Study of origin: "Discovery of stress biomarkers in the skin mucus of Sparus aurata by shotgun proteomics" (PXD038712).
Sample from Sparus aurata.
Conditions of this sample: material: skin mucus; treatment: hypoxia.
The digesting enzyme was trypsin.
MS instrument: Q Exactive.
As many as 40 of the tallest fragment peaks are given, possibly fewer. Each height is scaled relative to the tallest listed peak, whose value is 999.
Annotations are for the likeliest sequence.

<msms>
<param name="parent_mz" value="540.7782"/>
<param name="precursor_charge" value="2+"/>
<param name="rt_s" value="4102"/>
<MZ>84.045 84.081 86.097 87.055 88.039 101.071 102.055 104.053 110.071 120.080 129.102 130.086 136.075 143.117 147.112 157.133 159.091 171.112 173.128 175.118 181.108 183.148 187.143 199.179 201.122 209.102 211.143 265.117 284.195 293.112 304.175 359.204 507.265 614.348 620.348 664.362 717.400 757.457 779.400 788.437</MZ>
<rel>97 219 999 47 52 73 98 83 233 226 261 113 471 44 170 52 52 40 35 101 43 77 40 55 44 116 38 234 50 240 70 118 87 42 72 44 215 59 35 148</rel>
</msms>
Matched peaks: y1 at 175.118, y4 at 507.265, y5 at 620.348, y6 at 717.400, y6++ at 359.204, y7 at 788.437, b2 at 293.112, a2 at 265.117, internal PL-CO at 183.148, internal PL at 211.143, imm E-H2O at 84.045, imm L/I at 86.097, imm N at 87.055, imm E at 102.055, imm F at 120.080, imm Y at 136.075
Sequence: YEAPLFNAR
Confidence: very strong
Elemental formula: C50H73N13O14
Theoretical neutral mass: 1079.5400 Da
Explained intensity: 62%
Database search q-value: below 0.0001
Protein match: NADH-ubiquinone oxidoreductase 75 kDa subunit, mitochondrial (NDUFS1, A0A671UI22)
Protein positions: 431-439
Measured neutral mass: 1079.542 Da